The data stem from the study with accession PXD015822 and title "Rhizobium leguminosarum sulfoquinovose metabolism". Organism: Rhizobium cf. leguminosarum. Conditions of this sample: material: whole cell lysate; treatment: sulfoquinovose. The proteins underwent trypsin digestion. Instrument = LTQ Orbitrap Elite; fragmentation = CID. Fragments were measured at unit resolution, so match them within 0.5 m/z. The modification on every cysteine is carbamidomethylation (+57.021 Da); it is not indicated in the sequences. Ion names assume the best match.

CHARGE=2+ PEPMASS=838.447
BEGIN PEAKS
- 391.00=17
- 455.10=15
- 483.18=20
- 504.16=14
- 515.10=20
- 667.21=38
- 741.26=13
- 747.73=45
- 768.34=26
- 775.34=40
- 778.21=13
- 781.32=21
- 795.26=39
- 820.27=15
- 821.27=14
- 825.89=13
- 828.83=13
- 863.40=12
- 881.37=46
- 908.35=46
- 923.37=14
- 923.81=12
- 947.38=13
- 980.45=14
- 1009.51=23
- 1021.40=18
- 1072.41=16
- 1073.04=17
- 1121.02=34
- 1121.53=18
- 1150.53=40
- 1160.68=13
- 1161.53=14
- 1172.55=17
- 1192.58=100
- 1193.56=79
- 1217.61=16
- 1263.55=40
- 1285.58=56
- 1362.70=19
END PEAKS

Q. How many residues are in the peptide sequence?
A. 15 amino acid residues.

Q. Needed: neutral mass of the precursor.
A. 1674.879 Da, i.e. (m/z − 1.00728) × 2.

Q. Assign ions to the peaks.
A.
  391.00 y3 +DEK
  504.16 y4 +L
  667.21 y5 +Y
  795.26 y6 +Q
  908.35 y7 +L
  455.10 y7^2
  1021.40 y8 +L
  1150.53 y9 +E
  1263.55 y10 +L
  1362.70 y11 +V
  781.32 y13^2 +AQ
  768.34 b8
  881.37 b9 +L
  1009.51 b10 +Q
  1172.55 b11 +Y
  1285.58 b12 +L
  778.21 y6-17
  863.40 b9-18

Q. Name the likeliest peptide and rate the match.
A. GGAQVLELLQYLDEK
P(correct): 99%

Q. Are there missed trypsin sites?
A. Missed sites: 0.

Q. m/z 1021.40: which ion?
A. You are looking at y8 at m/z 1021.40, which corresponds to the last 8 residues (LLQYLDEK), charge 1+.